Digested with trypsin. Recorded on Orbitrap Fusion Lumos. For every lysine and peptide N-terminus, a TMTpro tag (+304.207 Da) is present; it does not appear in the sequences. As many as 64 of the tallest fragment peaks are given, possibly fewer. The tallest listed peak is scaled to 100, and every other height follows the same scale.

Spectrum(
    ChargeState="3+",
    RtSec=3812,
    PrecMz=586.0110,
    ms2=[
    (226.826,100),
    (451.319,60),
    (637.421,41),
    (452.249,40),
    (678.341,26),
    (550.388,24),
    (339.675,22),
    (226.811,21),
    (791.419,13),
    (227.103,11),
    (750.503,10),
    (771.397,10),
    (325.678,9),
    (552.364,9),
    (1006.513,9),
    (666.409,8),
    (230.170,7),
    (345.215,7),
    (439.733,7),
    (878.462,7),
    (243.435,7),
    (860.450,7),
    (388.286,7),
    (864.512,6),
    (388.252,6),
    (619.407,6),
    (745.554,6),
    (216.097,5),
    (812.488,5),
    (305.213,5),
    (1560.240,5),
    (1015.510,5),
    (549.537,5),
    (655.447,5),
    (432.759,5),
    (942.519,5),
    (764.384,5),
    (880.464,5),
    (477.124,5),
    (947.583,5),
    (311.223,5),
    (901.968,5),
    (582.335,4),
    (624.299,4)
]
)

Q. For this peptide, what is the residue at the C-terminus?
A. Lysine, K.

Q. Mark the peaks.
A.
216.10  int. SQ
227.10  int. PE
305.21  intact tag
451.32  y1
452.25  b1
550.39  y2
619.41  y3-H2O
637.42  y3
678.34  b3
750.50  y4
791.42  b4
860.45  b5-H2O
878.46  b5
942.52  b6-CH4SO
947.58  y6-H2O
1006.51  b6

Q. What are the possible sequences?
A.
  M(ox)PELSQISVK (0.99)

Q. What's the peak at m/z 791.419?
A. Ion b4 is the peak at m/z 791.419: the first 4 residues (MPEL), charge 1+.

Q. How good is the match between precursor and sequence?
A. Expected m/z 586.0105; deviation +0.8 ppm.

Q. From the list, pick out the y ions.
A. y1, y2, y3 and y4.

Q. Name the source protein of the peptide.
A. Uncharacterized protein (Bd3119, Q6MIN4), residues 503 to 512.